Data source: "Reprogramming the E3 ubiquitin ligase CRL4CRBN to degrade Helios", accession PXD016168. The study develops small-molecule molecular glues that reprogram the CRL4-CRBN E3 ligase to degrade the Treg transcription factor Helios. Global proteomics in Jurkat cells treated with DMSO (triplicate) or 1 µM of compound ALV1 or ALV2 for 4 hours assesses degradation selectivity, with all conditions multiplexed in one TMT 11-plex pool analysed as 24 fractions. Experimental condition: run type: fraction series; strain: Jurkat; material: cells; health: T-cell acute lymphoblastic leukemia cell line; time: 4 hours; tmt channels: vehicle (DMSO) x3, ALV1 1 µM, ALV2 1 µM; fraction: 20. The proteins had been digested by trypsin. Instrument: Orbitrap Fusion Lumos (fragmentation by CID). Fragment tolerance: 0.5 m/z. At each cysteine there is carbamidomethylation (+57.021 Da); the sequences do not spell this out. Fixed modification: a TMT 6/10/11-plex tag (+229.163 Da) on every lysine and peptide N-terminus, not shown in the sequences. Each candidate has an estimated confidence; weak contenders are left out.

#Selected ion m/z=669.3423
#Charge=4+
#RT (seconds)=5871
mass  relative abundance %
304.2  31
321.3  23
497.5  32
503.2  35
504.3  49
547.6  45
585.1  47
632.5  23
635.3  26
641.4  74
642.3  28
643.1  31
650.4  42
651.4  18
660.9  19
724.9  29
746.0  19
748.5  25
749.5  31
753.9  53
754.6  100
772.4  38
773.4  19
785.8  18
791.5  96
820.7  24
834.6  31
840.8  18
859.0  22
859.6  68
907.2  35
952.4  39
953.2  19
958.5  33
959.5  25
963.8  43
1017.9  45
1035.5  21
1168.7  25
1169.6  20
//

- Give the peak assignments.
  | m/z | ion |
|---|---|
| 641.4 | y5 |
| 753.9 | b10^2+ |
| 504.3 | y4 |
| 585.1 | y9^2+ |
| 1017.9 | b14^2+ |
| 547.6 | y11^3+ |
| 963.8 | y14^2+ |
| 650.4 | b4 |
| 952.4 | b13^2+ |
| 772.4 | y6 |
| 958.5 | y7 |
| 749.5 | b5 |
| 304.2 | y2 |
| 643.1 | y14^3+ |
| 642.3 | y5 13C |
| 1168.7 | y9 |
| 959.5 | y7 13C |
| 820.7 | y11^2+ |
| 632.5 | b4-H2O |
| 321.3 | y5^2+ |
| 859.0 | b12^2+ |
| 1035.5 | b8 |
| 1169.6 | y9 13C |
| 773.4 | y6 13C |
| 651.4 | b4 13C |

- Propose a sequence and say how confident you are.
  EFGSVNGDNKPIWMHAEER (confidence 99%)